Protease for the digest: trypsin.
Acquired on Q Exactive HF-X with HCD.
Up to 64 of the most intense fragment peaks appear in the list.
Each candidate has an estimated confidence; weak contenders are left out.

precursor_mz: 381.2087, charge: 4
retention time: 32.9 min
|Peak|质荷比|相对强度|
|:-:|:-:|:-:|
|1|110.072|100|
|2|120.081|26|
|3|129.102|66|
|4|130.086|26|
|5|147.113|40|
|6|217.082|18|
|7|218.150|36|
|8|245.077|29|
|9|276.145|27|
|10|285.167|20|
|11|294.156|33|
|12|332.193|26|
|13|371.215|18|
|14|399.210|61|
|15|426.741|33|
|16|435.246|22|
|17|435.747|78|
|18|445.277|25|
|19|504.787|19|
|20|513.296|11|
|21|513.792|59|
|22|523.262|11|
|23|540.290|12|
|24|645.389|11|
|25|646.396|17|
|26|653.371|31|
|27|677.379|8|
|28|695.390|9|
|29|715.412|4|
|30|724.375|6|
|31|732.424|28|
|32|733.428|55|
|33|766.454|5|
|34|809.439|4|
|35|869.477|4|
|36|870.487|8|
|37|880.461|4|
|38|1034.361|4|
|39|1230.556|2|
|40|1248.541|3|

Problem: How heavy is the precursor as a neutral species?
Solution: M = (m/z − 1.00728) × 4 = 1520.806 Da.

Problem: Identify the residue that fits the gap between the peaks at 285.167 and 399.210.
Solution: With a residue mass of 114.043, asparagine (N) matches the gap of 114.043.

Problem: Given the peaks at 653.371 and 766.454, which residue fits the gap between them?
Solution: A gap of 113.083 fits leucine or isoleucine (L/I), residue mass 113.084.

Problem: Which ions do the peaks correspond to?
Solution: y1 (147.113); y4 (540.290); y5 (653.371); y6 (766.454); b2 (285.167); b3 (399.210); y1-H2O (129.102); y1-NH3 (130.086); y4-NH3 (523.262); a3 (371.215); immonium H (110.072)

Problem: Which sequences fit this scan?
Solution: RQNLDEILQQHK
Confidence: 0.99

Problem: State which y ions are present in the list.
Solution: y1, y4, y5 and y6.